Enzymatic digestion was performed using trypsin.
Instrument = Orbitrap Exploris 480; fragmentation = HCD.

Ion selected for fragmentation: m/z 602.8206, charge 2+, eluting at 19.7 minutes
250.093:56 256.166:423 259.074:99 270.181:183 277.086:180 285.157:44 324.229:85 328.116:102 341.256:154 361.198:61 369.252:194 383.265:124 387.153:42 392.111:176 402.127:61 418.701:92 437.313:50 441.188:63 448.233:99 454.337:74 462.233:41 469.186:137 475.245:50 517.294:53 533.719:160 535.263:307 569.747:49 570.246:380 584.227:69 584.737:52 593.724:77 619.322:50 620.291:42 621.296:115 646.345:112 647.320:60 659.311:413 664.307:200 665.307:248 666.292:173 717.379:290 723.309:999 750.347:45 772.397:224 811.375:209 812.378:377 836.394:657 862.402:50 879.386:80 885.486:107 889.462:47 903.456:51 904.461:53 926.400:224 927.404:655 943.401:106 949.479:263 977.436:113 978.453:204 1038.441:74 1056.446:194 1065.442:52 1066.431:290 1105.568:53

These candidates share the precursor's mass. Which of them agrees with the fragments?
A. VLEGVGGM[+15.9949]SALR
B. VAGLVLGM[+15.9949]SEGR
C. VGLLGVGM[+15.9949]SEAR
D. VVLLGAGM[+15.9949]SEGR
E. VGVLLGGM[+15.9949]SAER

It is E, VGVLLGGM[+15.9949]SAER.

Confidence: very strong, 99%
Labelled peaks:
462.233	y4
666.292	y6
723.309	y7
836.394	y8
418.701	y8++
949.479	y9
475.245	y9++
1105.568	y11
256.166	b3
369.252	b4
659.311	y7-CH4SO
772.397	y8-CH4SO
885.486	y9-CH4SO
341.256	a4
270.181	int(GVL)
383.265	int(GVLL)
Another precursor seems to contribute: M[+15.9949]EDFESSWR, 2+, precursor 601.74. Ions: b2 277.086, y2 361.198, b3 392.111, y3 448.233, y4 535.263, y5 664.307, y6 811.375, y7 926.400